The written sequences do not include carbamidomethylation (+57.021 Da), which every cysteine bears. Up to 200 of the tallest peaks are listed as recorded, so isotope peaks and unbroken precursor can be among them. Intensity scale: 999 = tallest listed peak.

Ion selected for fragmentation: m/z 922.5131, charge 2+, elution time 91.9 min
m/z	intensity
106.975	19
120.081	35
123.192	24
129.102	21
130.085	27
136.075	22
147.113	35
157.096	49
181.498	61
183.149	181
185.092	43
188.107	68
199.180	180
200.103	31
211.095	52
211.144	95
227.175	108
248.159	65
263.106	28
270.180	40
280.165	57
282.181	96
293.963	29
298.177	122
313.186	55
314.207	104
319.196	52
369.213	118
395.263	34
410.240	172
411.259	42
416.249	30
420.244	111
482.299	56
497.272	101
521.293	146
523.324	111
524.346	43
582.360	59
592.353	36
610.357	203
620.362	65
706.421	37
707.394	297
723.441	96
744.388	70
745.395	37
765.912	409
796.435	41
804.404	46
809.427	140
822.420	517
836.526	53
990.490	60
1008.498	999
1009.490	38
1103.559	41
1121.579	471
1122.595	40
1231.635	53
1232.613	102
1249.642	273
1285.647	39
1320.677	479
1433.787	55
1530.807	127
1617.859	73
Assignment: IISPIAQIWN[+0.9840]SVTTATK [0.99]
Mods: deamidation on N10; Theoretical neutral mass: 1843.0091 Da; Mass error: +1.4 ppm; Bonds covered: 15 of 16; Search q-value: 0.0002; From protein: Uncharacterized protein (KIW84_071551, A0A9D4ZTV3); Residues: 150-166; Protein's organism: Pisum sativum; Precursor neutral mass: 1843.012 Da; Order taken from the database: none
Identified fragments: 147.11 y1 | 248.16 y2 | 319.20 y3 | 420.24 y4 | 521.29 y5 | 620.36 y6 | 707.39 y7 | 822.42 y8 | 1008.50 y9 | 1121.58 y10 | 1249.64 y11 | 1320.68 y12 | 1530.81 y14 | 765.91 y14(2+) | 1617.86 y15 | 809.43 y15(2+) | 227.18 b2 | 314.21 b3 | 411.26 b4 | 524.35 b5 | 723.44 b7 | 836.53 b8 | 129.10 y1-H2O | 130.09 y1-NH3 | 804.40 y8-H2O | 990.49 y9-H2O | 1231.64 y11-H2O | 1232.61 y11-NH3 | 706.42 b7-NH3 | 199.18 a2 | 157.10 int SP-CO | 183.15 int PI-CO | 185.09 int SP | 200.10 int AQ | 211.14 int PI | 280.17 int ISP-H2O | 282.18 int PIA | 298.18 int ISP | 313.19 int IAQ | 369.21 int SPIA | 410.24 int PIAQ | 523.32 int PIAQI

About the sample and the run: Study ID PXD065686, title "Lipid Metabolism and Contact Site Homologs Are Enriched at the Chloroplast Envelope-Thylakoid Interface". Sample species: Lathyrus oleraceus. Proteins were digested with trypsin. The mass spectrometer was Orbitrap Eclipse.